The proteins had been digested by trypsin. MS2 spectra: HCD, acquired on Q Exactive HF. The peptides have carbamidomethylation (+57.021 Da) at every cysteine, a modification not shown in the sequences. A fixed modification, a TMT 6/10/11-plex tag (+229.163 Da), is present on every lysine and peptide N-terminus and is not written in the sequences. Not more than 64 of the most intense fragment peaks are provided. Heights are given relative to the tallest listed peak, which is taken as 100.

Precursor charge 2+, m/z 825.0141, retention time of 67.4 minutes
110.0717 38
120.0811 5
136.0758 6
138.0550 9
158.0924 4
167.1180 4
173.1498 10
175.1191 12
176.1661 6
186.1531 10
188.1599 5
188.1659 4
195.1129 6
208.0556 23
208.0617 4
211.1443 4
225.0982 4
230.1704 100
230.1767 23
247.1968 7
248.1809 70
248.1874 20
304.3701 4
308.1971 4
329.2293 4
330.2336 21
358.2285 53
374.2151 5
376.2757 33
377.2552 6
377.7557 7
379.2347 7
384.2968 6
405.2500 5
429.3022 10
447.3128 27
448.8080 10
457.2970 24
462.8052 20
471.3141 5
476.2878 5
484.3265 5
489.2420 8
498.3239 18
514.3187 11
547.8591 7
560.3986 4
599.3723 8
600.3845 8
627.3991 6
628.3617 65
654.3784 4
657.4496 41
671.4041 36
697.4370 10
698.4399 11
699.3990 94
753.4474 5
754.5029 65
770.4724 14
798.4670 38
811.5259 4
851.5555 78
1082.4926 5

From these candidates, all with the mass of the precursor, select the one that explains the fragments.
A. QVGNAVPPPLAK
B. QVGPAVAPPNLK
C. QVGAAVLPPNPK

A; QVGNAVPPPLAK.

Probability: 99%
Identified fragments: {"167.1180": "int PP-CO", "195.1129": "int PP", "211.1443": "int PL", "230.1704": "intact tag", "308.1971": "int PPL", "330.2336": "a1", "358.2285": "b1", "376.2757": "y1", "379.2347": "int PPLA", "405.2500": "int PPPL", "429.3022": "a2", "447.3128": "y2", "457.2970": "b2", "476.2878": "int PPPLA", "514.3187": "b3", "560.3986": "y3", "628.3617": "b4", "657.4496": "y4", "671.4041": "a5", "699.3990": "b5", "754.5029": "y5", "770.4724": "a6", "798.4670": "b6", "851.5555": "y6"}